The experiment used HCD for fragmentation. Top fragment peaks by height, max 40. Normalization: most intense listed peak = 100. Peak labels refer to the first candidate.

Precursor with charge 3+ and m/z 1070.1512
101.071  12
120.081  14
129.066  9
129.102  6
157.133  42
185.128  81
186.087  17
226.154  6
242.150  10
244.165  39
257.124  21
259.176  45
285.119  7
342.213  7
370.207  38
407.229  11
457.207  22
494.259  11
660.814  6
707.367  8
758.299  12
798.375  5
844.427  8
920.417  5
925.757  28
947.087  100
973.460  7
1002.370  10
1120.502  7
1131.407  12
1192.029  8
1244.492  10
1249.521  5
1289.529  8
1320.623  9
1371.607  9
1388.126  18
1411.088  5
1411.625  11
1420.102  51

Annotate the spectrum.
244.165 y2 +PK, 407.229 y3 +Y, 494.259 y4 +S, 707.367 y6 +NV, 844.427 y7 +H, 973.460 y8 +E, 1120.502 y9 +M[Oxidation], 1320.623 y11 +SI, 660.814 y11++, 798.375 y13++ +FQ, 1192.029 y20++, 1249.521 y21++ +D, 1371.607 y23++ +PF, 1420.102 y24++ +P, 185.128 b2 +LA, 242.150 b3 +G, 370.207 b4 +Q, 129.102 y1-H2O, 226.154 y2-H2O, 1388.126 y24-CH4SO++, 1411.625 y24-NH3++, 157.133 a2, 342.213 a4, 129.066 int. AG, 186.087 int. GQ, 257.124 int. AGQ, 457.207 int. PPFD, 101.071 imm(Q), 120.081 imm(F)

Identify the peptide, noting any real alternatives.
LAGQPPFDGEDEDELFQSIM[Oxidation]EHNVSYPK (99%)

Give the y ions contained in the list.
y2, y3, y4, y6, y7, y8, y9, y11, y13, y20, y21, y23 and y24.